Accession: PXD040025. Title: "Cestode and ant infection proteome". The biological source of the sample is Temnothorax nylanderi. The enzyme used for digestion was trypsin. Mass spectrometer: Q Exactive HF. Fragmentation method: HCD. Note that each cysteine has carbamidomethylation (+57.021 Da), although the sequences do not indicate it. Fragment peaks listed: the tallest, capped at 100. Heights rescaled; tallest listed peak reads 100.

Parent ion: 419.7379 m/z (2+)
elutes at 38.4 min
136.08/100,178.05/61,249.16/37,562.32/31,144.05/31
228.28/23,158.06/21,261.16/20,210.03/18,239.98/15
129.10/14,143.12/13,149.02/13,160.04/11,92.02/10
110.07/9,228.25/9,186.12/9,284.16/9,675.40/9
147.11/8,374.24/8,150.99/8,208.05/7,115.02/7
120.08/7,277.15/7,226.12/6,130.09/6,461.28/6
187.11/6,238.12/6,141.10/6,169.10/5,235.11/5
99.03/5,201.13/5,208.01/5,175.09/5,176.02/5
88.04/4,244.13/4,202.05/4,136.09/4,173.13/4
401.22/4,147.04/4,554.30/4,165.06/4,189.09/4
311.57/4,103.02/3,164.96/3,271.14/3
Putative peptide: YLTSLNK
Chance of being right: 99%
PTMs: none
Formula: C38H63N9O12
Mass error: +1.9 ppm
Cleavages seen: 6 of 6
From protein: Protein artichoke-like (LOC112451729, A0A6J1PD81)
Protein positions: 348-354
Precursor neutral mass: 837.461 Da
Identified fragments: 129.10: y1-18; 130.09: y1-17; 136.08: imm(Y); 147.11: y1; 244.13: y2-17; 249.16: a2; 261.16: y2; 277.15: b2; 374.24: y3; 461.28: y4; 562.32: y5; 675.40: y6